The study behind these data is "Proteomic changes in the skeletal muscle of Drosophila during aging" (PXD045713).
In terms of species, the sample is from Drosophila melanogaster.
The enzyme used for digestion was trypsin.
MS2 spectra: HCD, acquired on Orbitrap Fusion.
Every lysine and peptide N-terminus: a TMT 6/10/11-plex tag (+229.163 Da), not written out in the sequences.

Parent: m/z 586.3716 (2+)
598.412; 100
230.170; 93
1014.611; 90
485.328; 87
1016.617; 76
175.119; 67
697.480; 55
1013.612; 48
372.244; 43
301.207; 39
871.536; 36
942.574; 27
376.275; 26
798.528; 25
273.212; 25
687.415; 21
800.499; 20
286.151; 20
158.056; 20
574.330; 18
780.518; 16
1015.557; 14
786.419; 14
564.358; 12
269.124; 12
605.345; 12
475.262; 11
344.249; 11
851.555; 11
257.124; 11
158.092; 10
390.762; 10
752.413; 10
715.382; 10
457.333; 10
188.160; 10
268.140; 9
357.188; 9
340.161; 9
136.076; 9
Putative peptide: AALIVTAQR, 99%
Modifications: only the fixed ones
Mass error: -0.1 ppm
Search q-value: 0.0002
Peak assignments:
598.412; 100 = b4
230.170; 93 = tag ion
1014.611; 90 = unknown
485.328; 87 = b3
1016.617; 76 = unknown
175.119; 67 = y1
697.480; 55 = b5
1013.612; 48 = unknown
372.244; 43 = b2
301.207; 39 = b1
871.536; 36 = y8
942.574; 27 = unknown
376.275; 26 = unknown
798.528; 25 = b6
273.212; 25 = a1
687.415; 21 = y6
800.499; 20 = y7
286.151; 20 = y2-NH3
158.056; 20 = unknown
574.330; 18 = y5
780.518; 16 = b6-H2O
1015.557; 14 = unknown
786.419; 14 = unknown
564.358; 12 = unknown
269.124; 12 = unknown
605.345; 12 = unknown
475.262; 11 = y4
344.249; 11 = a2
851.555; 11 = b7-H2O
257.124; 11 = unknown
158.092; 10 = y1-NH3
390.762; 10 = unknown
752.413; 10 = unknown
715.382; 10 = unknown
457.333; 10 = a3
188.160; 10 = unknown
268.140; 9 = unknown
357.188; 9 = y3-NH3
340.161; 9 = unknown
136.076; 9 = unknown